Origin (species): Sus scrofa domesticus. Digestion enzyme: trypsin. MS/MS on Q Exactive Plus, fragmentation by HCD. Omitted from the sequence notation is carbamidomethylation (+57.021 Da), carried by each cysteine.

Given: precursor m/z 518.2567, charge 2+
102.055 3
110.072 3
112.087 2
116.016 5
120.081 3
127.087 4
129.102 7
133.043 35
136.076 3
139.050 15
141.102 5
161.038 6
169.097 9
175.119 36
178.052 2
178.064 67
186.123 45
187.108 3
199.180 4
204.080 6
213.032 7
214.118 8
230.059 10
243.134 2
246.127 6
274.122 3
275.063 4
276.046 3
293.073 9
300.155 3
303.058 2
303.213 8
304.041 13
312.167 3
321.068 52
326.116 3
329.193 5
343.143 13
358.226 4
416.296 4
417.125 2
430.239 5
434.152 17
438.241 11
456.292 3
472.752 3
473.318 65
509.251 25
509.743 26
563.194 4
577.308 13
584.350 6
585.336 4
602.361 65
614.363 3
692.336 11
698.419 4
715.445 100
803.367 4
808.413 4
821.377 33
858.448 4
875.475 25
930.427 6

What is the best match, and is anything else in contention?
CCLEGLKR
Certainty: very high
Alternatives: nothing close

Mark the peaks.
175.119 → y1
303.213 → y2
416.296 → y3
473.318 → y4
602.361 → y5
715.445 → y6
358.226 → y6^2+
875.475 → y7
438.241 → y7^2+
321.068 → b2
434.152 → b3
563.194 → b4
456.292 → y4-NH3
584.350 → y5-H2O
585.336 → y5-NH3
698.419 → y6-NH3
858.448 → y7-NH3
303.058 → b2-H2O
133.043 → a1
293.073 → a2
509.251 → p-H2O^2+
509.743 → p-NH3^2+
243.134 → LE internal
246.127 → CL-CO internal
274.122 → CL internal
300.155 → LEG internal
102.055 → Imm-E
112.087 → Imm-R-NH3

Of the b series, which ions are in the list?
b2, b3 and b4.

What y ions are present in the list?
y1, y2, y3, y4, y5, y6 and y7.

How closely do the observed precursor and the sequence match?
Against the calculated m/z of 518.2573, the error is -1.2 ppm.